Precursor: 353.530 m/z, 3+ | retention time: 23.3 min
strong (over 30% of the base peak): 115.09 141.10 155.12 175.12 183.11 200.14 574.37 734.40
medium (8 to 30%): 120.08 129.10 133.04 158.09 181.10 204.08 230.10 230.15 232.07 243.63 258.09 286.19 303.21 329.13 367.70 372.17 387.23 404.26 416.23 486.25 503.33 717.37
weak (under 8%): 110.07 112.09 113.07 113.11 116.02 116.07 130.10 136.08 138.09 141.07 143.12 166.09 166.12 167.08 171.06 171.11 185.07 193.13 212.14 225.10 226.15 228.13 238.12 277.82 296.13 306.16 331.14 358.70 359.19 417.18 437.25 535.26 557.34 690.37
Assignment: NIPC(+57.02)AVTKR
Certainty: 0.99
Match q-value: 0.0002
Taxon: Homo sapiens
Neutral mass: 1057.568 Da
Fragment ions:
  175.12 y1
  303.21 y2
  404.26 y3
  503.33 y4
  574.37 y5
  734.40 y6
  367.70 y6++
  416.23 y7++
  277.82 y7+++
  228.13 b2
  158.09 y1-NH3
  286.19 y2-NH3
  387.23 y3-NH3
  557.34 y5-NH3
  717.37 y6-NH3
  358.70 y6-H2O++
  359.19 y6-NH3++
  200.14 a2
  143.12 int. AV-CO
  171.11 int. AV
  204.08 int. C(+57.02)A-CO
  212.14 int. TK-H2O
  230.10 int. PC(+57.02)-CO
  230.15 int. TK
  232.07 int. C(+57.02)A
  258.09 int. PC(+57.02)
  329.13 int. PC(+57.02)A
  331.14 int. C(+57.02)AV
  112.09 imm(R-NH3)
  133.04 imm(C(cam))

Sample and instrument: The study covers Mycobacterium tuberculosis and Homo sapiens. Sample conditions: material: blood plasma; extract: FASP tryptic digest. The protease here was trypsin. Fragmentation by HCD; spectra measured on Q Exactive.